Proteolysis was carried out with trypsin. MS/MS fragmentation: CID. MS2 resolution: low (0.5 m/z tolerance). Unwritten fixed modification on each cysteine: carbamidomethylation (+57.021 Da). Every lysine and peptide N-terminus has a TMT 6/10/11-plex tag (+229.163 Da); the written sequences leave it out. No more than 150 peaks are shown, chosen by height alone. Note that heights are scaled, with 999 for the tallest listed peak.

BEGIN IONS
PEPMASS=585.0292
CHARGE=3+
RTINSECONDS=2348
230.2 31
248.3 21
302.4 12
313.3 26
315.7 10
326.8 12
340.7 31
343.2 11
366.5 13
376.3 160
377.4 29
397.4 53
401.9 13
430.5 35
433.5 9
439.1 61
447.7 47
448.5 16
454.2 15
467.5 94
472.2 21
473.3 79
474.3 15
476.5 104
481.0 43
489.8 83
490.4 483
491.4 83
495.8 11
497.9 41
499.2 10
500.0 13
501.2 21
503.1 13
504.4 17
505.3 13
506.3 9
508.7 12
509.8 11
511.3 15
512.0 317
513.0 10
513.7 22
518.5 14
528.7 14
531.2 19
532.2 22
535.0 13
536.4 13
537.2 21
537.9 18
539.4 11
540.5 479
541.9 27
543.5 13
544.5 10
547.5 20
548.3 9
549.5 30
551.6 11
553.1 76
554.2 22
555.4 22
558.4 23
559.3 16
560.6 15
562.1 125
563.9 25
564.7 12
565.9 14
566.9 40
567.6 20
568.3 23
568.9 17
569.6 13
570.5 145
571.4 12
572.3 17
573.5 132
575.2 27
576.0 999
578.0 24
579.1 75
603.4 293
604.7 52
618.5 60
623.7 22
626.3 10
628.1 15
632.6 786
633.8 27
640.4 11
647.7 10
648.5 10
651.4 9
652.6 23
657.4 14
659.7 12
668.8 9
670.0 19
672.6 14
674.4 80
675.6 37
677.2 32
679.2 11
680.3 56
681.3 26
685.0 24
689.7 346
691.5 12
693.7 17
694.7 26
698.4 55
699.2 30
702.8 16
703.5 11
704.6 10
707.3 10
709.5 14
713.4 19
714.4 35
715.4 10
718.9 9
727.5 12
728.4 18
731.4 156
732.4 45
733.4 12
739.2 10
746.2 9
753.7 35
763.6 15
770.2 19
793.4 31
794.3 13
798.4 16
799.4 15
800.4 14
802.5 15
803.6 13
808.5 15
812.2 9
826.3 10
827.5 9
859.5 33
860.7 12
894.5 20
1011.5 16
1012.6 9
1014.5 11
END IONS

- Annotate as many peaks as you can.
  m/z 376.3: y1
m/z 377.4: y1+i
m/z 467.5: b7-H2O^2
m/z 473.3: y2-NH3
m/z 474.3: y2-NH3+i
m/z 476.5: b7^2
m/z 490.4: y2
m/z 491.4: y2+i
m/z 512.0: b8^2
m/z 540.5: b9^2
m/z 576.0: b10^2
m/z 603.4: y3
m/z 632.6: b11^2
m/z 674.4: y4
m/z 675.6: y4+i
m/z 689.7: b12^2
m/z 714.4: y5-NH3
m/z 715.4: y5-NH3+i
m/z 731.4: y5
m/z 732.4: y5+i
m/z 859.5: y7

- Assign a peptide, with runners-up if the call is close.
  SHLILTGAGALNK 99%

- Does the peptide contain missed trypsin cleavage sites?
  No missed cleavages.

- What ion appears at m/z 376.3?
  mz=376.3; ion=y1; description=the last residue (K), charge 1+